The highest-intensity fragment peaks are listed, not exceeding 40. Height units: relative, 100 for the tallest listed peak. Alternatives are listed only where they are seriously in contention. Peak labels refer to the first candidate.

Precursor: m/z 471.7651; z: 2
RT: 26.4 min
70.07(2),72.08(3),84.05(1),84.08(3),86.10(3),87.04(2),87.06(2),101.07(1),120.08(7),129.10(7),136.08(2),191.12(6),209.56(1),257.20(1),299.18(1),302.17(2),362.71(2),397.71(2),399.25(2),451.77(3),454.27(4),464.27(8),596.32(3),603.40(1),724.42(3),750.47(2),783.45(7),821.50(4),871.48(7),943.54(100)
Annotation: y(5) (596.32), y(6) (724.42), y(6)²⁺ (362.71), y(7) (871.48), b(5) (603.40), b(6) (750.47), b(7) (821.50), a(2) (191.12), imm K-NH3 (84.08), imm F (120.08)
Sequence: AFKKKFAC
Est. probability: 99%
Modifications: none | Molecular formula: C45H71N11O9S | Calculated monoisotopic mass: 941.5157 Da | Cleavages seen: 6 of 7 | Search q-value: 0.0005

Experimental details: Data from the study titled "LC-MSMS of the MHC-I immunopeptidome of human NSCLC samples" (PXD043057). This sample is of Homo sapiens origin. The spectra come from peptides that were not subjected to protease digestion. Run on orbitrap.